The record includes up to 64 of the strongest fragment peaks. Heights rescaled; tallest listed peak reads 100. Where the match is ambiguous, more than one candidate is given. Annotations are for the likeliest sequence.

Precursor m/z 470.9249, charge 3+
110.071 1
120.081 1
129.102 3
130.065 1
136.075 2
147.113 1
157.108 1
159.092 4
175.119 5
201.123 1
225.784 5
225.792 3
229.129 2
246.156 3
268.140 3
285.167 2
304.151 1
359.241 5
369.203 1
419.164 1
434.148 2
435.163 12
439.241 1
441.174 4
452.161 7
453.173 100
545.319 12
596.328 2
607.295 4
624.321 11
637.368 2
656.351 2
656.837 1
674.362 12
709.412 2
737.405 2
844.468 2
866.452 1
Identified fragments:
157.108,y1-H2O
159.092,imm. W
175.119,y1
229.129,y2-NH3
246.156,y2
268.140,b2-NH3
285.167,b2
304.151,b6-NH3(2+)
359.241,y3
369.203,b7(2+)
439.241,b4
545.319,y4
596.328,a6
607.295,b6-NH3
624.321,b6
656.351,y5-H2O
674.362,y5
709.412,a7
737.405,b7
844.468,y7
866.452,b8
Proposed peptides:
* QRPGQGLEWIAR (confidence 0.99)
Calculated mass: 1409.7528 Da
Mass error: +0.1 ppm
Explained intensity: 34%
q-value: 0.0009
Order taken from the database: Q1-R2, P3-G4

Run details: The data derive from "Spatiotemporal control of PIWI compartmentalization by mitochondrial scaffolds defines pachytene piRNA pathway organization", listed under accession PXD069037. The sample analysed here came from Mus musculus. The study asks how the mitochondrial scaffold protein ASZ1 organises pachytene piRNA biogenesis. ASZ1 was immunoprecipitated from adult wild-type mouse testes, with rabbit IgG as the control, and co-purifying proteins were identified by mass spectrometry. Conditions of this sample: material: testis; genotype: wild type; time: adult; extract: immunoprecipitate. Proteins were digested with trypsin. Acquired on Q Exactive. Fragments with a clear isotope pattern were recalculated as singly charged ions.